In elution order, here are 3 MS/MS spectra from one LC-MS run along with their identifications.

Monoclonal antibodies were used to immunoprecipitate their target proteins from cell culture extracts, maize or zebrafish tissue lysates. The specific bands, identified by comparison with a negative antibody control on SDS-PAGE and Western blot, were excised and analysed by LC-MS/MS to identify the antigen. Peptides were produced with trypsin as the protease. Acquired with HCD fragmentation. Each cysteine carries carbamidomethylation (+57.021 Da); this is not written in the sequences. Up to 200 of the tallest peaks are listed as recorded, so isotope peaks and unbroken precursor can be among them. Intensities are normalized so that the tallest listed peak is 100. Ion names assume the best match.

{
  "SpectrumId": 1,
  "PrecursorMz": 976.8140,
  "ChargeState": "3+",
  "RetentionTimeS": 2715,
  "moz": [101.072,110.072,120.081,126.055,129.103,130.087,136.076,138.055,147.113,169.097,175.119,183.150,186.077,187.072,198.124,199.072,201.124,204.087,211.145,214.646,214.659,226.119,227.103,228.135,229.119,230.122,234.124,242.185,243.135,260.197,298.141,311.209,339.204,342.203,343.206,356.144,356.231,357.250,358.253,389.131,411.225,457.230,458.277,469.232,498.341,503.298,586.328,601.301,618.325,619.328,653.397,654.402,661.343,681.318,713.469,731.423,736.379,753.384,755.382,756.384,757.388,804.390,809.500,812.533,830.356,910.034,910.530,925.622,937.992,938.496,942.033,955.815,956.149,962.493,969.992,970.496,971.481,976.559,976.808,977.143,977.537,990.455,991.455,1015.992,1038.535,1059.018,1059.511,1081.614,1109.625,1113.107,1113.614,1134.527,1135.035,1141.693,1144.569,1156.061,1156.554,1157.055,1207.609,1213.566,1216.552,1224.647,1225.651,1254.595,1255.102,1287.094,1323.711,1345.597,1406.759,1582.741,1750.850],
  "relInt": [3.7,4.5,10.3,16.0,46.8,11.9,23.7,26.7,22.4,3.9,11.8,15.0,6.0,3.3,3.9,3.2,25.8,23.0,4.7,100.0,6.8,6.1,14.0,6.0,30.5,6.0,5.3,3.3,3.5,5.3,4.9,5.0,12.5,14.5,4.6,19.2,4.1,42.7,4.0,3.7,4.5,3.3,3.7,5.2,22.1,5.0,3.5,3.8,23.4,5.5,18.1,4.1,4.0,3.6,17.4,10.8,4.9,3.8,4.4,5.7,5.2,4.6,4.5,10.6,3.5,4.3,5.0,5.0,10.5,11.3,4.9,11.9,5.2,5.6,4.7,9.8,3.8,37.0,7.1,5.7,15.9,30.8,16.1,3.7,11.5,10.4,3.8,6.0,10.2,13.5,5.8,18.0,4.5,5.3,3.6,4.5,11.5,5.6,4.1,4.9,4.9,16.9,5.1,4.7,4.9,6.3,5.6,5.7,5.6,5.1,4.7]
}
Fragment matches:
m/z 175.12: y1
m/z 498.34: y4
m/z 713.47: y6
m/z 812.53: y7
m/z 925.62: y8
m/z 1141.69: y10
m/z 1059.02: y19^2+
m/z 201.12: b2
m/z 1156.55: b13
m/z 681.32: b8-H2O
m/z 1059.51: y19^2+ isotope
Assignment: LSGSGPAELSAGEDEEEESELVSKPLLR [very likely]
Mods: none; Calculated mass: 2927.4248 Da; Matched intensity: 11%; Backbone bonds with an ion: 9 of 27; From protein: Rho GTPase-activating protein 9 (ARHGAP9, Q9BRR9); Order taken from the database: L1-S2, G3-L9, S10-E13, D14-E18, S19-E20, S23-K24, P25-L27
Apparently also in the isolation window: KLNFNGEGEPEELM[+15.9949]VDNWRPAQPLK/3 at m/z 976.48, with y1 147.11, b2 242.19, y2 260.20, b3 356.23, y3 357.25, b4 503.30, y6 653.40, y7 809.50, y9 1109.63, y10 1224.65, y11 1323.71

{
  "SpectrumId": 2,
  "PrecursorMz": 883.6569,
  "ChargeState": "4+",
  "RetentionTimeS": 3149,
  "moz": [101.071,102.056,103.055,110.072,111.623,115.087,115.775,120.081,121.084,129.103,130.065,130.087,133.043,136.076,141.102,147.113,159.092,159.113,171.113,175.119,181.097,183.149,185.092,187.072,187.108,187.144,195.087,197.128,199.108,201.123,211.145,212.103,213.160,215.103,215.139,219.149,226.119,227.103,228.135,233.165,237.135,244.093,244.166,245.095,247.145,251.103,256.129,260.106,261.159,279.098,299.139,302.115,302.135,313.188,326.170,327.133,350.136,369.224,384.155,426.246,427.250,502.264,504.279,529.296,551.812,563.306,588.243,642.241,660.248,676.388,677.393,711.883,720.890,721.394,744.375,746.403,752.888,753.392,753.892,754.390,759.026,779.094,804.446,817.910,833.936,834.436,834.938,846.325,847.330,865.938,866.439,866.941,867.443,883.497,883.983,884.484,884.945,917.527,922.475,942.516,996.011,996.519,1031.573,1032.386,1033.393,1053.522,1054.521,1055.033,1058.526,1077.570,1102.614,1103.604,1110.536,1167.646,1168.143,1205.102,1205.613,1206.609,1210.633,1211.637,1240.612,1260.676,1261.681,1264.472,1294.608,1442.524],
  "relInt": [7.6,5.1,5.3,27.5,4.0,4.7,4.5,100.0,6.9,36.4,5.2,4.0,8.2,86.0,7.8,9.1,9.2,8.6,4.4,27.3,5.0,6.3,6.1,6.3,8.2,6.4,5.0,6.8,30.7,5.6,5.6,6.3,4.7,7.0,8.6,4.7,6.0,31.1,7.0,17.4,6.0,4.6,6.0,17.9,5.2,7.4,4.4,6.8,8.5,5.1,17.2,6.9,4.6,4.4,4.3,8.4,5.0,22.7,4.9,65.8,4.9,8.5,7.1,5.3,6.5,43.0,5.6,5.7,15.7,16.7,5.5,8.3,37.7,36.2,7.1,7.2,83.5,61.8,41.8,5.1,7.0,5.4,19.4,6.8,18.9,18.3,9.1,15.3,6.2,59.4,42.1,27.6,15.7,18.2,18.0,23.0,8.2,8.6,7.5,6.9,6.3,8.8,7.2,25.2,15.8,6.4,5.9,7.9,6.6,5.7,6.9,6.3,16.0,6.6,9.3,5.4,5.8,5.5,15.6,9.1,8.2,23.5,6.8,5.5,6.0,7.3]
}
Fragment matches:
m/z 175.12: y1
m/z 369.22: y3
m/z 426.25: y4
m/z 563.31: y5
m/z 676.39: y6
m/z 804.45: y7
m/z 917.53: y8
m/z 1031.57: y9
m/z 1102.61: y10
m/z 551.81: y10^2+
m/z 1260.68: y12
m/z 752.89: y14^2+
m/z 502.26: y14^3+
m/z 865.94: y16^2+
m/z 922.48: y17^2+
m/z 996.01: y18^2+
m/z 215.10: b2
m/z 302.14: b3
m/z 660.25: b6
m/z 846.33: b7
m/z 1032.39: b9
m/z 1442.52: b12
m/z 720.89: y14-CH4SO^2+
m/z 744.38: y14-NH3^2+
m/z 833.94: y16-CH4SO^2+
m/z 642.24: b6-H2O
m/z 1264.47: b11-H2O
m/z 187.11: a2
m/z 183.15: int LP-CO
m/z 187.07: int GE
m/z 195.09: int HG
m/z 199.11: int PE-CO
m/z 211.15: int LP
m/z 219.15: int VF-CO
m/z 227.10: int PE
m/z 228.14: int NI
m/z 233.17: int FL-CO
m/z 244.09: int DQ
m/z 245.10: int PM[+15.9949]
m/z 247.15: int VF
m/z 251.10: int YS
m/z 260.11: int CV
m/z 261.16: int FL
m/z 302.12: int PM[+15.9949]G
m/z 350.14: int GEY
m/z 588.24: int PM[+15.9949]GTAN
m/z 101.07: imm. Q
m/z 102.06: imm. E
m/z 110.07: imm. H
m/z 120.08: imm. F
m/z 133.04: imm. C(cam)
m/z 136.08: imm. Y
m/z 159.09: imm. W
m/z 121.08: imm. F isotope
m/z 427.25: y4 isotope
m/z 677.39: y6 isotope
m/z 721.39: y14-CH4SO^2+ isotope
m/z 753.39: y14^2+ isotope
m/z 753.89: y14^2+ 2nd isotope
m/z 754.39: y14^2+ 3rd isotope
m/z 834.44: y16-CH4SO^2+ isotope
m/z 834.94: y16-CH4SO^2+ 2nd isotope
m/z 847.33: b7 isotope
m/z 866.44: y16^2+ isotope
m/z 866.94: y16^2+ 2nd isotope
m/z 867.44: y16^2+ 3rd isotope
m/z 996.52: y18^2+ isotope
m/z 1033.39: b9 isotope
m/z 1261.68: y12 isotope
Assignment: VDSDDQWGEYSCVFLPEPM[+15.9949]GTANIQLHGPPR [near certain]
Mods: oxidation on M19; Calculated mass: 3530.5871 Da; Matched intensity: 74%; Backbone bonds with an ion: 20 of 30; From protein: Basigin (BSG, P35613); Order taken from the database: V1-D2, D4-Q6, G8-E9, Y10-C12, P16-E17, P18-M19, G20-T21

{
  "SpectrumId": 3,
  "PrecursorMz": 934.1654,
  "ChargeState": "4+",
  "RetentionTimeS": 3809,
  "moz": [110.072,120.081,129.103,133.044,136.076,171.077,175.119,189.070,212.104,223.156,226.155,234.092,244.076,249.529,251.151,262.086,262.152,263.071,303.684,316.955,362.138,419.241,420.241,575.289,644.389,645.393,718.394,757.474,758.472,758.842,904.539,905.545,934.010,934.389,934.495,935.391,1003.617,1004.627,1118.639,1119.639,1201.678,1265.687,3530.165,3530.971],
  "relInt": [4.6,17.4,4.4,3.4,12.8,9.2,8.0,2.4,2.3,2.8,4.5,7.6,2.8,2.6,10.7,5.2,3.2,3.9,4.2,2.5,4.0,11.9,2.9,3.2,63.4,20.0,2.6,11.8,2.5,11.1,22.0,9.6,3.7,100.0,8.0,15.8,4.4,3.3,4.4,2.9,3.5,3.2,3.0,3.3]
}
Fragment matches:
m/z 175.12: y1
m/z 419.24: y3
m/z 644.39: y5
m/z 757.47: y6
m/z 904.54: y7
m/z 1003.62: y8
m/z 1118.64: y9
m/z 262.09: b2
m/z 1201.68: y10-CH4SO
m/z 244.08: b2-H2O
m/z 133.04: a1
m/z 234.09: a2
m/z 226.16: int PK
m/z 263.07: int DM[+15.9949]
m/z 362.14: int DVM[+15.9949]
m/z 120.08: imm. F
m/z 136.08: imm. Y
m/z 420.24: y3 isotope
m/z 645.39: y5 isotope
m/z 758.47: y6 isotope
m/z 905.55: y7 isotope
m/z 1004.63: y8 isotope
m/z 1119.64: y9 isotope
Assignment: CTEDM[+15.9949]TEDELREFFSQYGDVM[+15.9949]DVFIPKPFR [very likely]
Mods: oxidation on M5 and oxidation on M21; Calculated mass: 3732.6422 Da; Matched intensity: 53%; Backbone bonds with an ion: 8 of 29; From protein: TAR DNA-binding protein 43 (TARDBP, Q13148); Order taken from the database: C1-T2, E3-M21, P26-K27, P28-F29